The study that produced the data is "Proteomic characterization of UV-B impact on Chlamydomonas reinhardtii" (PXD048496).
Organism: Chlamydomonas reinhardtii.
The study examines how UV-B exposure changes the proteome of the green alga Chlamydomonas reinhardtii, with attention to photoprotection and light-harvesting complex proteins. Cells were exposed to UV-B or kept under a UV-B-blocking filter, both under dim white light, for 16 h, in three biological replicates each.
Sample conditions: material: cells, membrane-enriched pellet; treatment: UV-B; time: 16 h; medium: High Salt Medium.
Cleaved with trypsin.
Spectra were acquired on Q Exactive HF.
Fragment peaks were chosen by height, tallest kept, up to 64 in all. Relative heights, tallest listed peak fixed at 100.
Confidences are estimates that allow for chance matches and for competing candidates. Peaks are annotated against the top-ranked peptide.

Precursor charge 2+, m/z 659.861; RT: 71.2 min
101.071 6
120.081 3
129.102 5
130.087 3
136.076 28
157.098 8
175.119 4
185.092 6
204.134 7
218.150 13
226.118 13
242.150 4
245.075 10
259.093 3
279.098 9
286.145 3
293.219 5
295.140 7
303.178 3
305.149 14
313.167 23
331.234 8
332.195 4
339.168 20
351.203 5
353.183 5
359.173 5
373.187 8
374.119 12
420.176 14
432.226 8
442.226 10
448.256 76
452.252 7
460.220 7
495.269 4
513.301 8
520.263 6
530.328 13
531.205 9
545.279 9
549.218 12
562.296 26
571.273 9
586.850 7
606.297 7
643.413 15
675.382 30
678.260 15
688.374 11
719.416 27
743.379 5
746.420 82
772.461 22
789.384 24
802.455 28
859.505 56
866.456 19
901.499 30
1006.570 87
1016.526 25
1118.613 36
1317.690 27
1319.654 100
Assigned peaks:
y2 +GK 204.134
y3 +F 351.203
y4 +P 448.256
y5 +N 562.296
y6 +I 675.382
y7 +A 746.420
y8 +L 859.505
y9 +F 1006.570
b2 +SP 185.092
b4 +QF 460.220
y1-H2O 129.102
y1-NH3 130.087
b3-H2O 295.140
a2 157.098
a4 432.226
internal FLA 332.195
internal NPF 359.173
internal PQF 373.187
imm Q 101.071
imm F 120.081
Hits:
#1 SPQFLAINPFGK: 0.99
Theoretical neutral mass: 1317.7081 Da
Bond coverage: 9 of 11
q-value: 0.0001
Protein: Uncharacterized protein (CHLRE_13g584850v5, A8HUC9)
Protein positions: 74-85